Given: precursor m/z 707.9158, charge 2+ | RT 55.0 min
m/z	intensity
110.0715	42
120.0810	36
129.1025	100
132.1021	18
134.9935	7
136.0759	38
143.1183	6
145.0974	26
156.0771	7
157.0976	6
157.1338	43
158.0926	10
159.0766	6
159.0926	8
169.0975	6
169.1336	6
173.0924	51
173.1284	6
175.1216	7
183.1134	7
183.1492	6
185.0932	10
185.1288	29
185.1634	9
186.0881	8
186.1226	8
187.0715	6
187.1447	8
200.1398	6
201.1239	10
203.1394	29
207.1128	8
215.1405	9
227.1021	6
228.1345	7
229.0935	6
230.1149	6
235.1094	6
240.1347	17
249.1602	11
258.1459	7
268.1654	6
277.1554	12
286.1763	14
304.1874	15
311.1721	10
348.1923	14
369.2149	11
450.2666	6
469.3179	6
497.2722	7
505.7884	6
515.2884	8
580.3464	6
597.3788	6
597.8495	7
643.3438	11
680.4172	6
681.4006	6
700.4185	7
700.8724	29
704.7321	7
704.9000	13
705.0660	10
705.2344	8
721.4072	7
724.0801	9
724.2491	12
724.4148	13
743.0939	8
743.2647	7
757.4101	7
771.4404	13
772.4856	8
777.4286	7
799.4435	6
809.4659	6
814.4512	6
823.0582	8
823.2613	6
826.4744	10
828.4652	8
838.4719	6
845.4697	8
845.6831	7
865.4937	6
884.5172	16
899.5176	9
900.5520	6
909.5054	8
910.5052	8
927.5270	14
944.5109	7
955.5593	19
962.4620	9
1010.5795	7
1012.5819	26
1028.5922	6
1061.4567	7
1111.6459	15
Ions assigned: 132.1021 -> y1 +L, 203.1394 -> y2 +A, 304.1874 -> y3 +T, 772.4856 -> y8, 900.5520 -> y9 +Q, 185.1288 -> b2 +AL, 286.1763 -> b3 +T, 515.2884 -> b5 +TQ, 643.3438 -> b6 +Q, 771.4404 -> b7 +K, 884.5172 -> b8 +L, 955.5593 -> b9 +A, 1012.5819 -> b10 +G, 1111.6459 -> b11 +V, 268.1654 -> b3-H2O, 369.2149 -> b4-H2O, 497.2722 -> b5-H2O, 597.8495 -> b12-H2O^2, 157.1338 -> a2, 228.1345 -> int(AGV), 240.1347 -> int(GVT-H2O), 258.1459 -> int(GVT)
Top hit: ALTTQQKLAGVTAL 99%
Modifications: none | Molecular formula: C62H111N17O20 | Precursor mass error: -1.5 ppm | Matched intensity: 27% | Bonds covered: 11 of 13 | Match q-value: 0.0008 | Protein's organism: Homo sapiens

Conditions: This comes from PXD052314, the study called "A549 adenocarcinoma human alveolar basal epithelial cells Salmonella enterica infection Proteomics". Organisms in this study: Escherichia coli and Homo sapiens. Conditions of this sample: strain: A549; material: cells. The workflow contained no protease digestion step. Precursors were fragmented using HCD; instrument: Orbitrap Exploris 480.